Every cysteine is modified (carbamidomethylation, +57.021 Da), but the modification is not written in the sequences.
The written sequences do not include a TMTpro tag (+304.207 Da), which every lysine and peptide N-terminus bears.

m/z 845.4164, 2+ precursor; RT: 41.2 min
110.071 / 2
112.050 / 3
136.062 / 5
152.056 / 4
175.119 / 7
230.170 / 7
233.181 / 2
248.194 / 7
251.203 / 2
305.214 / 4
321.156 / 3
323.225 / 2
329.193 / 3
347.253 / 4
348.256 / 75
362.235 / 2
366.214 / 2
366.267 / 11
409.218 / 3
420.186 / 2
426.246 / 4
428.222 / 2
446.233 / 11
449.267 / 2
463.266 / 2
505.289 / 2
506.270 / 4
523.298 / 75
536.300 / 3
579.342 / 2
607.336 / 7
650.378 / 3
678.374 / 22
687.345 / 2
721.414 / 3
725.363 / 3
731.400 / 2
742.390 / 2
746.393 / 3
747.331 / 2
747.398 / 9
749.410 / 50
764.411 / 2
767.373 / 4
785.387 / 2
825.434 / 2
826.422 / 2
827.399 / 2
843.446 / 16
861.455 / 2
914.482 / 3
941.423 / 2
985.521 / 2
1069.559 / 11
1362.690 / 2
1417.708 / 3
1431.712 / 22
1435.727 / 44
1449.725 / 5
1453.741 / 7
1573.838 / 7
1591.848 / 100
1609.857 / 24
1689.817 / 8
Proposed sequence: GSSAAAPPGS[Phospho]PPPGR
Assignment confidence: almost certain, 99%
Could also be: none
Modifications: phosphorylation on S10; Elemental formula: C63[13C]7H114N19[15N]2O25P; Bond coverage: 10 of 14; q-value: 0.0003; Source protein: Serine/threonine-protein kinase 32C (Stk32c, D4A3D9); Residues: 9-23; Order taken from the database: P7-S10, P13-G14
Fragment matches: y1 at 175.119; y3 at 329.193; y4 at 426.246; y5 at 523.298; y9 at 941.423; b1 at 362.235; b2 at 449.267; b3 at 536.300; b4 at 607.336; b5 at 678.374; b6 at 749.410; y4-NH3 at 409.218; y5-NH3 at 506.270; y8-H3PO4 at 746.393; y9-H3PO4 at 843.446; y10-H3PO4 at 914.482; y11-H3PO4 at 985.521; b6-H2O at 731.400; b10-H3PO4 at 1069.559; a4 at 579.342; a5 at 650.378; a6 at 721.414; p at 1689.817; tag ion at 305.214

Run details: Origin (species): Rattus norvegicus. The sample: material: hippocampus; time: aged (70 weeks old at start); extract: phosphopeptide enrichment; tmt mix: ethanol gavage and water gavage rats; fraction: 5. Proteolysis was carried out with trypsin. The measurements were made on Q Exactive HF.